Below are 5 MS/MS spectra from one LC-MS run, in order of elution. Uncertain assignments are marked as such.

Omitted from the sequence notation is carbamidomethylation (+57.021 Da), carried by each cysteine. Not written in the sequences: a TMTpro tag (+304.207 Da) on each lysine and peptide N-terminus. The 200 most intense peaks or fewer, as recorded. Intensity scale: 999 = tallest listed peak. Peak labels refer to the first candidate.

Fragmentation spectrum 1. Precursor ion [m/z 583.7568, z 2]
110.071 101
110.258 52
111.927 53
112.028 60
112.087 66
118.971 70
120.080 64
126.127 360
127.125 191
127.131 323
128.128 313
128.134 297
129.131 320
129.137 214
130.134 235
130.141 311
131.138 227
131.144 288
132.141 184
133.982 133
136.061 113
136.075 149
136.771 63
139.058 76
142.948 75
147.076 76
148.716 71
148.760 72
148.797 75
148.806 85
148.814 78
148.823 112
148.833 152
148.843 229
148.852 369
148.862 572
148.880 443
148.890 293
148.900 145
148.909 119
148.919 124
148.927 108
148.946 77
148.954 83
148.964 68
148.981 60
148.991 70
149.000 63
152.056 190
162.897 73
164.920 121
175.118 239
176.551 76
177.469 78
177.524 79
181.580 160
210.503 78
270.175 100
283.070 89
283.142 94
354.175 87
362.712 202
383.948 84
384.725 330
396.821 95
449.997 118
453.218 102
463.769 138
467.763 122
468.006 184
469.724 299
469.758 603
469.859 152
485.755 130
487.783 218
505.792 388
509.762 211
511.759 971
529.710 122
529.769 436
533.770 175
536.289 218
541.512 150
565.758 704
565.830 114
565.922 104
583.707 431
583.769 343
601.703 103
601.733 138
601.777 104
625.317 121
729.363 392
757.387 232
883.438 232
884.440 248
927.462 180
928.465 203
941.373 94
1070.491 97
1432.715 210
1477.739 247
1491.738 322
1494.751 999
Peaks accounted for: no ion series assigned
Candidates: no reliable match

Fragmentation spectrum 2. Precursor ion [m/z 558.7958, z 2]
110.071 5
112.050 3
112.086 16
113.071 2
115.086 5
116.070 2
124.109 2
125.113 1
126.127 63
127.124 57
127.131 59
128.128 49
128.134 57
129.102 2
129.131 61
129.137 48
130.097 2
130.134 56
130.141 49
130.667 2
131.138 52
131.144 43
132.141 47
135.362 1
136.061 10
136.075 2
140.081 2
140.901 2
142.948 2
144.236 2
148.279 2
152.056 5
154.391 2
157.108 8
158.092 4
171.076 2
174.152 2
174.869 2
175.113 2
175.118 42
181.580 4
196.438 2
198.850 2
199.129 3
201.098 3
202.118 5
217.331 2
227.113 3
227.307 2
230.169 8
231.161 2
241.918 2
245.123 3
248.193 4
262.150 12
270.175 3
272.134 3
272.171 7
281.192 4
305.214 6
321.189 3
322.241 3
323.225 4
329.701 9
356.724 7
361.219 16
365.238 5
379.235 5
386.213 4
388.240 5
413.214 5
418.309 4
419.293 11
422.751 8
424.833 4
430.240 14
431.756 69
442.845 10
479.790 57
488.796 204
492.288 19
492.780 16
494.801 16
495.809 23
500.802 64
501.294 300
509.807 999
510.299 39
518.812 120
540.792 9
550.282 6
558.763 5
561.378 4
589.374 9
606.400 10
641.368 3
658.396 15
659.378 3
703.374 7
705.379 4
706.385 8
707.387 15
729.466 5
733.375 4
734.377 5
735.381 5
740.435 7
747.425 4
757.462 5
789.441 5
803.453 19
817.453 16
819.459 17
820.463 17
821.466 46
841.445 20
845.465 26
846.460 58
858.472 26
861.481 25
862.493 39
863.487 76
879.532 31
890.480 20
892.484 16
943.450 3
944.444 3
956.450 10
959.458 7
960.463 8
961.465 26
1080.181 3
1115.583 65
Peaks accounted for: no ion series assigned
Candidates: none found

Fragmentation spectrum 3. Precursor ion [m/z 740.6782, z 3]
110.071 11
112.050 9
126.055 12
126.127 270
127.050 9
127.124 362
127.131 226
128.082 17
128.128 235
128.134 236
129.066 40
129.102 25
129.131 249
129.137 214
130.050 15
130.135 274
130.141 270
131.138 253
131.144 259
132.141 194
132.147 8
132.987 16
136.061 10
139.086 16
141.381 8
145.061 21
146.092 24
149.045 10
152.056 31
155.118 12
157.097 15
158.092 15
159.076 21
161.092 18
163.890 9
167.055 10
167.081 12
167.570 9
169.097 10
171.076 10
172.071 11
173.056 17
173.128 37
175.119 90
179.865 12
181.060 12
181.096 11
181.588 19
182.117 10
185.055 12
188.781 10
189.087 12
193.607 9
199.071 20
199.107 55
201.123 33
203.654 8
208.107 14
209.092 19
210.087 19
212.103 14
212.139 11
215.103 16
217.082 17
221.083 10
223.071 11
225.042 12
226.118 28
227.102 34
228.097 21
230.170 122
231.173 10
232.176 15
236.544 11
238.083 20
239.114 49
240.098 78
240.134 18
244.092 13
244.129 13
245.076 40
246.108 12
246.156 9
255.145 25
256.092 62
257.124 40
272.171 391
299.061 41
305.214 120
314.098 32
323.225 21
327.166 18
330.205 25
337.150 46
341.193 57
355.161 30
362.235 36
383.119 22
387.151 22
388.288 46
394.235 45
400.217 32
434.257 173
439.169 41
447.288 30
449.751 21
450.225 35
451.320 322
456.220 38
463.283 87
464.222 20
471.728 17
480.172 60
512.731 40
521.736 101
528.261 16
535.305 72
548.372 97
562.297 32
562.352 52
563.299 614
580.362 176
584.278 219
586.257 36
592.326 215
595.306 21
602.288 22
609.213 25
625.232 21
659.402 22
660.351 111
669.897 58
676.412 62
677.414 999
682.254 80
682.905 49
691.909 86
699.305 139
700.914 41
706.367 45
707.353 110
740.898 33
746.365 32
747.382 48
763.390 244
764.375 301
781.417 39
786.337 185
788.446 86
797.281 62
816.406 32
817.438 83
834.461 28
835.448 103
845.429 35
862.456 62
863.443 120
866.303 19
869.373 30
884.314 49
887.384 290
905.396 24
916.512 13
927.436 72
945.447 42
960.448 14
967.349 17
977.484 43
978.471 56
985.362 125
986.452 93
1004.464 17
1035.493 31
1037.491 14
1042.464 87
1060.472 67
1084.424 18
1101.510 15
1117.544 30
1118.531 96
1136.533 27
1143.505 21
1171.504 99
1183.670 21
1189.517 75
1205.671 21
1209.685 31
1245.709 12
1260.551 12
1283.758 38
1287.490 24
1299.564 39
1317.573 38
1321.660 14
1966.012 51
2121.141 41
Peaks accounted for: 451.32 (y1 +K) | 1042.46 (y5) | 521.74 (y5²⁺) | 1171.50 (y6 +E) | 586.26 (y6²⁺) | 463.28 (b2 +AS) | 512.73 (y5-H2O²⁺) | 706.37 (b5-H2O) | 786.34 (b12-NH3²⁺) | 110.07 (immonium H) | 305.21 (whole tag) | 126.13 (reporter ion) | 127.12 (reporter ion) | 127.13 (reporter ion) | 128.13 (reporter ion) | 128.13 (reporter ion) | 129.13 (reporter ion) | 129.14 (reporter ion) | 130.14 (reporter ion) | 130.14 (reporter ion) | 131.14 (reporter ion) | 131.14 (reporter ion) | 132.14 (reporter ion) | 132.15 (reporter ion)
Candidates:
  ASSSSSHTESS[+79.9663]RT[+79.9663]K 15%
  ASSSSSHTES[+79.9663]S[+79.9663]RTK 10%
  ASSSSSHTES[+79.9663]SRT[+79.9663]K 5%

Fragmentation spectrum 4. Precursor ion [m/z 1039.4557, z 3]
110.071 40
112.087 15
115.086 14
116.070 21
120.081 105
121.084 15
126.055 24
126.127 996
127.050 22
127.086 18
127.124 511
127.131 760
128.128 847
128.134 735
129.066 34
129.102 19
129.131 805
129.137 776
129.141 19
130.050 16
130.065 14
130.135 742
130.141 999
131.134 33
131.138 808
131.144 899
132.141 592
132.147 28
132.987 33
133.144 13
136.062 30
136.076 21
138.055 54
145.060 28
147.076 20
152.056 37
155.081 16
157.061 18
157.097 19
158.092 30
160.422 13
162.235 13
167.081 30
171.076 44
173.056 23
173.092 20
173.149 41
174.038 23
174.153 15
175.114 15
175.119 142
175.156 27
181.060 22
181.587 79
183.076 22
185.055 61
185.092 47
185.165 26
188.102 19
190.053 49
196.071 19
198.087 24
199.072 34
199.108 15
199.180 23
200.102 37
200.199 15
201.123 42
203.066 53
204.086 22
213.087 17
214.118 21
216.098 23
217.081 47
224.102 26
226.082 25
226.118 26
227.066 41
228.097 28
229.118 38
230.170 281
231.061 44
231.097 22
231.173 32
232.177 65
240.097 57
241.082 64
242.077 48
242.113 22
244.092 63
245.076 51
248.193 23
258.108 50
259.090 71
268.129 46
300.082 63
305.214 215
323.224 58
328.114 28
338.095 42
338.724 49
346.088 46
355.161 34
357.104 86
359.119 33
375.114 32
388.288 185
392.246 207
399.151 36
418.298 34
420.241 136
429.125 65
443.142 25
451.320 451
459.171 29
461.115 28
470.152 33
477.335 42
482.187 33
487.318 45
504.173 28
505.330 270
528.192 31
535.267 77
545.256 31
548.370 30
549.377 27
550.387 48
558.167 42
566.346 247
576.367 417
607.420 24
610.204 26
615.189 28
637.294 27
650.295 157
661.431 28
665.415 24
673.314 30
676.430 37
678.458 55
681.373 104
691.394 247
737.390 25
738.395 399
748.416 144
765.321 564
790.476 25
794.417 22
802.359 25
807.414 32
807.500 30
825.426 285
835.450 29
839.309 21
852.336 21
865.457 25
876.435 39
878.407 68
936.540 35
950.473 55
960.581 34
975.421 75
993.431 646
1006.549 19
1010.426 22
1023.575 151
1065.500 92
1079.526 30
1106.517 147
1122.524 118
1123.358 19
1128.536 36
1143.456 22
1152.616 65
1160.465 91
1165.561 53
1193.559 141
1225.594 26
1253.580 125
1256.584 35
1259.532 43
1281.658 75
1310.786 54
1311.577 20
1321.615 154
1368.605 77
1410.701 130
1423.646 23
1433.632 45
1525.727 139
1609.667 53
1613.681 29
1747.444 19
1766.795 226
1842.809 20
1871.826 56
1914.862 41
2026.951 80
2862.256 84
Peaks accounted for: no ion series assigned
Candidates: no reliable match

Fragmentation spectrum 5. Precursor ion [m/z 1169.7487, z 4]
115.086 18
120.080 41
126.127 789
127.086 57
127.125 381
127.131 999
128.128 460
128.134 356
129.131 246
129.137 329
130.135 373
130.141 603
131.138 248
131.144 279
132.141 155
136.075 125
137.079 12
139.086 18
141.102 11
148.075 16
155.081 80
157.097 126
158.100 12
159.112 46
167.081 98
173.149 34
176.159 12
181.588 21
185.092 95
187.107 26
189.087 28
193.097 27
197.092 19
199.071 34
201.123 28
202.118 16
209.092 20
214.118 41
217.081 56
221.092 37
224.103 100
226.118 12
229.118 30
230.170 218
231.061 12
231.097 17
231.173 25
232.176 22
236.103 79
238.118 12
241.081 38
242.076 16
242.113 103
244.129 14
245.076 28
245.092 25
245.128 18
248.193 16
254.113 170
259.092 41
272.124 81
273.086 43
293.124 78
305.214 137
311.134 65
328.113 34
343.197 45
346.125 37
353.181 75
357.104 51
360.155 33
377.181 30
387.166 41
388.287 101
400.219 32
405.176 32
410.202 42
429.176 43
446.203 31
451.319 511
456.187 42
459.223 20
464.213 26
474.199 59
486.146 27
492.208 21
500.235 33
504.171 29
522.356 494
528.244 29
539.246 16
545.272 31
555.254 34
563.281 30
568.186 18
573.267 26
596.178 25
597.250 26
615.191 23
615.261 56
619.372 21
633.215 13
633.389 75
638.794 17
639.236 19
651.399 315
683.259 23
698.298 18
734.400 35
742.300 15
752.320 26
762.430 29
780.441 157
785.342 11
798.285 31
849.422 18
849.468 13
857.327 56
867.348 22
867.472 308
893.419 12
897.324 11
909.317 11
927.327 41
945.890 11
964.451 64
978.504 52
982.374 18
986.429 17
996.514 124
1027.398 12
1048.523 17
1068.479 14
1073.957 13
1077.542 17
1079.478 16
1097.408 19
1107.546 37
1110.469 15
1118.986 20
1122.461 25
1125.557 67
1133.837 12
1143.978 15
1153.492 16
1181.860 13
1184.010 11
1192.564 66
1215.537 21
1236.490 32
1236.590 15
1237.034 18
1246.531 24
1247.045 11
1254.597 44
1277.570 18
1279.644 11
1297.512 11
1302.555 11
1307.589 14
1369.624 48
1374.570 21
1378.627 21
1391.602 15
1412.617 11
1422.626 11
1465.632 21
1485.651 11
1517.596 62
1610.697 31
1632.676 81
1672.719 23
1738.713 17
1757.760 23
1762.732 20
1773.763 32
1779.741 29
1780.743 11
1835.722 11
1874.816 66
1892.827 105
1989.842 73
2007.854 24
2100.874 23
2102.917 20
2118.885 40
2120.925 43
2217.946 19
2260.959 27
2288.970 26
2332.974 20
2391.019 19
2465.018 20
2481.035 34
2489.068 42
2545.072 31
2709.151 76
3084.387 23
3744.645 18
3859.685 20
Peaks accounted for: no ion series assigned
Candidates: unidentified

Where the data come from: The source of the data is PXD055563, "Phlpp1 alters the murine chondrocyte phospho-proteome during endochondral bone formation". Sampled organism(s): Mus musculus. Sample details: material: chondrocytes; extract: phosphopeptide enriched (Fe-NTA); fraction: 12. The protease used was trypsin. Instrument = Orbitrap Fusion Lumos.